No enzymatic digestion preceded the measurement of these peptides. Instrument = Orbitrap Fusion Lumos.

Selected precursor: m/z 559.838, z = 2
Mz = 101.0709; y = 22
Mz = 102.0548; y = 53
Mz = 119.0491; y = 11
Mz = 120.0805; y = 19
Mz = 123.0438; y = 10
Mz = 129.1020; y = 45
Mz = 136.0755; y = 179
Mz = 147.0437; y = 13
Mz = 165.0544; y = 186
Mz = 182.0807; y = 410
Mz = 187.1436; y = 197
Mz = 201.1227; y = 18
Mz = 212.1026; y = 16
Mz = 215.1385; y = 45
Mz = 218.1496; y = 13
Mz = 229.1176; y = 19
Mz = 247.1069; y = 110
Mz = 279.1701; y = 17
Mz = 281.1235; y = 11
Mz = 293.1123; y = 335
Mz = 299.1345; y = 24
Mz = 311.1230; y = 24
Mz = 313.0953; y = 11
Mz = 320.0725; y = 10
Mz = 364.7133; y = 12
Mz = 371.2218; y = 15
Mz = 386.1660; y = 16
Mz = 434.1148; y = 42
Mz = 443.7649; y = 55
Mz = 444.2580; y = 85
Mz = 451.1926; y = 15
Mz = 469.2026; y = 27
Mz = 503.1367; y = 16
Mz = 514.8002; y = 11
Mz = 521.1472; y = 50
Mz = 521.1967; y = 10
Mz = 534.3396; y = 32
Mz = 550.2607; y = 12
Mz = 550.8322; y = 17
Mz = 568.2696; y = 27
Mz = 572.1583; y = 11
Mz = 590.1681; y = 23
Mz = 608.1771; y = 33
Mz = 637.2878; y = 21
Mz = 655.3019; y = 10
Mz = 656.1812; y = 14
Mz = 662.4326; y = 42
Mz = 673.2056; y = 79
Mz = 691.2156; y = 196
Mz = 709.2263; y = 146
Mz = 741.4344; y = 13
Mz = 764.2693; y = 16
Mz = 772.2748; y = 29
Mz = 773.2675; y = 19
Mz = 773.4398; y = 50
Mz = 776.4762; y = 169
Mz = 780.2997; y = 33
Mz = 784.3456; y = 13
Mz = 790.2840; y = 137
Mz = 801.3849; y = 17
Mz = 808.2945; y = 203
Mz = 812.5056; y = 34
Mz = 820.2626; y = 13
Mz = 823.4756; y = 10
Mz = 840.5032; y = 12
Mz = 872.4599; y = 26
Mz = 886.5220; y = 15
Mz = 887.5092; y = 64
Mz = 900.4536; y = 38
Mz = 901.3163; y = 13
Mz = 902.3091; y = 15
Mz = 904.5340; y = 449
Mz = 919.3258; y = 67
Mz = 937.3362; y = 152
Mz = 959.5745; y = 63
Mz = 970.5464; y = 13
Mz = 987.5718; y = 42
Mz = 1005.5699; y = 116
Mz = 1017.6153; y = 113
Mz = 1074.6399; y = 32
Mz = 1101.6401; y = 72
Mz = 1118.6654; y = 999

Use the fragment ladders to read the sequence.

The precursor appears at m/z 559.838 with charge 2+; its neutral mass is 1117.661 Da.

Stepping through the y ions from the C-terminus, beginning from water plus a proton (19.018):
y2 279.1701: +260.1523 = a mass that would fit F + L/I
y4 534.3396: +255.1695 = a mass that would fit R + V
y5 662.4326: +128.0930 = K
y6 776.4762: +114.0436 = N
y7 904.5340: +128.0578 = Q
y8 1017.6153: +113.0813 = L/I
From the last y ion up to MH+: 101.05 = T

b ions: N-terminus first, starting mass one proton (1.007):
b2 215.1385: +214.1312 = a mass that would fit L/I + T
b? 741.4344: +526.2959 = an unread stretch
b? 840.5032: +99.0688 = V
b? 987.5718: +147.0686 = F
Difference between MH+ less water and the last b ion: 113.09 = L/I

Given the precursor mass, the b ion at 741.4344 and the y ion at 534.3396 break bonds that are 156.10 apart: R

TLQNKRVFL, calculated mass 1117.661 Da, is the peptide that was matched. These steps cannot tell L from I.

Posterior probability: 0.99
Interpreted peaks: Q immonium = 101.0709 | F immonium = 120.0805 | a2 = 187.1436 | b2 = 215.1385 | y2 = 279.1701 | b6^2+ = 371.2218 | y7-NH3^2+ = 444.2580 | y4 = 534.3396 | precursor-H2O^2+ = 550.8322 | y5 = 662.4326 | b6 = 741.4344 | y6 = 776.4762 | a7 = 812.5056 | b7-NH3 = 823.4756 | b7 = 840.5032 | y7-NH3 = 887.5092 | y7 = 904.5340 | a8 = 959.5745 | b8-NH3 = 970.5464 | b8 = 987.5718 | y8 = 1017.6153 | precursor = 1118.6654